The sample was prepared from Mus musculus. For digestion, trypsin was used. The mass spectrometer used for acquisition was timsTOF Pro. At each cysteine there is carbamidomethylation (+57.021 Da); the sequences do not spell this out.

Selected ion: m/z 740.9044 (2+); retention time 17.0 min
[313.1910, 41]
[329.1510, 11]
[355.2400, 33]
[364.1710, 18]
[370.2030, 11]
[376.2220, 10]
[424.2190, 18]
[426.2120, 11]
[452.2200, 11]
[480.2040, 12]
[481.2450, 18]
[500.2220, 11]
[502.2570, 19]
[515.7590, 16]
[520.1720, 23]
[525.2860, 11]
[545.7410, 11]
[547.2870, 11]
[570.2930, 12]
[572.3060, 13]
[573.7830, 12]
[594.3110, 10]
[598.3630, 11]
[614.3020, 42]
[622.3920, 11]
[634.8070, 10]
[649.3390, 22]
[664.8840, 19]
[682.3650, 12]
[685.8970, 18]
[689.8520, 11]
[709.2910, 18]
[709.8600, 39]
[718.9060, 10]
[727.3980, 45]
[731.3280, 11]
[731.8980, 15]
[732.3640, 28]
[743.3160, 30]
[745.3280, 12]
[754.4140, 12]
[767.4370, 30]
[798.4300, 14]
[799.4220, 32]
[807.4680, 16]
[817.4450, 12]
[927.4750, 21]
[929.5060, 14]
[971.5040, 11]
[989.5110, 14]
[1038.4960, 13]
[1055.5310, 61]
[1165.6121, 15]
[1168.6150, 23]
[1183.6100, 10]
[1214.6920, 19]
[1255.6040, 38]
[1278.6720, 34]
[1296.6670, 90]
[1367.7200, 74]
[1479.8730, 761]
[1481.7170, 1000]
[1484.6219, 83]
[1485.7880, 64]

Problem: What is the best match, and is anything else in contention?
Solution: IAQLQEALLHCGK
Confidence: 0.99

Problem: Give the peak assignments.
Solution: 364.1710 y3; 614.3020 y5; 727.3980 y6; 798.4300 y7; 927.4750 y8; 1055.5310 y9; 1168.6150 y10; 1296.6670 y11; 1367.7200 y12; 313.1910 b3; 754.4140 b7; 1038.4960 y9-NH3; 1278.6720 y11-H2O; 731.8980 parent-H2O^2

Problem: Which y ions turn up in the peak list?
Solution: y3, y5, y6, y7, y8, y9, y10, y11 and y12.

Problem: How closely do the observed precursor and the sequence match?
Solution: With a calculated m/z of 740.9007, the error comes to +5.0 ppm.

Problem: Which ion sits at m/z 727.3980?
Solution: The m/z 727.3980 peak is y6, meaning the last 6 residues (LLHCGK), charge 1+.

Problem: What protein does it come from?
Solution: Microtubule-actin cross-linking factor 1, isoforms 6/7 (Macf1, Q69ZZ9), residues 1149 to 1161.